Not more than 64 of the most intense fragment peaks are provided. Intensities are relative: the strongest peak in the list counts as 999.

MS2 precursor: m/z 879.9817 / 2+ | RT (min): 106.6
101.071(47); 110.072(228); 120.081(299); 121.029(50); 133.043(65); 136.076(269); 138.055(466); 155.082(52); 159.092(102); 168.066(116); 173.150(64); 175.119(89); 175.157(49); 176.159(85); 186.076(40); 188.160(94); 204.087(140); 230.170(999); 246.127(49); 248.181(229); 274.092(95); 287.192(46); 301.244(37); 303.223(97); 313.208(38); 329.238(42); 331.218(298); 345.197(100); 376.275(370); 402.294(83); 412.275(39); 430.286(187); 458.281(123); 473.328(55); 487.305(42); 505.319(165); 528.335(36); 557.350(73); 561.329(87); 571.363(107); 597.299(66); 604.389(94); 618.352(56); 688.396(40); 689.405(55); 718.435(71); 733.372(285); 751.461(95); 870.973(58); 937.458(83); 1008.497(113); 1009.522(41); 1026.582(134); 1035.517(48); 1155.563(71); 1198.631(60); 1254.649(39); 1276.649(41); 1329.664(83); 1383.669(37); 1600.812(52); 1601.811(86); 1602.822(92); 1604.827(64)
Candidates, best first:
* (tmt)-TVMGDFGAFVEK(tmt) (confidence 0.99)
Elemental formula: C75[13C]8H129N15[15N]2O22S
Monoisotopic mass: 1757.9428 Da
Backbone bonds with an ion: 10 of 11
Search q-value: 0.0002
Protein match: Albumin (ALB, P49822)
Protein positions: 570-581
Organism: Canis lupus
Observed mass: 1757.949 Da
Order not fixed by the main ion series: F6-G7
Explained peaks:
101.071(47) unknown; 110.072(228) unknown; 120.081(299) F immonium; 121.029(50) unknown; 133.043(65) unknown; 136.076(269) unknown; 138.055(466) unknown; 155.082(52) unknown; 159.092(102) unknown; 168.066(116) unknown; 173.150(64) unknown; 175.119(89) unknown; 175.157(49) unknown; 176.159(85) unknown; 186.076(40) unknown; 188.160(94) unknown; 204.087(140) unknown; 230.170(999) intact tag; 246.127(49) unknown; 248.181(229) unknown; 274.092(95) unknown; 287.192(46) unknown; 301.244(37) unknown; 303.223(97) a1+; 313.208(38) unknown; 329.238(42) unknown; 331.218(298) b1+; 345.197(100) unknown; 376.275(370) y1+; 402.294(83) a2+; 412.275(39) b2-H2O+; 430.286(187) b2+; 458.281(123) unknown; 473.328(55) unknown; 487.305(42) y2-H2O+; 505.319(165) y2+; 528.335(36) unknown; 557.350(73) unknown; 561.329(87) b3+; 571.363(107) unknown; 597.299(66) unknown; 604.389(94) y3+; 618.352(56) b4+; 688.396(40) unknown; 689.405(55) unknown; 718.435(71) unknown; 733.372(285) b5+; 751.461(95) y4+; 870.973(58) p-H2O++; 937.458(83) b7+; 1008.497(113) b8+; 1009.522(41) unknown; 1026.582(134) y7+; 1035.517(48) unknown; 1155.563(71) b9+; 1198.631(60) y9+; 1254.649(39) b10+; 1276.649(41) unknown; 1329.664(83) y10+; 1383.669(37) b11+; 1600.812(52) unknown; 1601.811(86) unknown; 1602.822(92) unknown; 1604.827(64) unknown

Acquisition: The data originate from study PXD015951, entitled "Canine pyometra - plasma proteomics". The sample was taken from Canis lupus familiaris. Experimental condition: material: blood plasma. The digestion used trypsin. The mass spectrometer used for acquisition was Q Exactive Plus.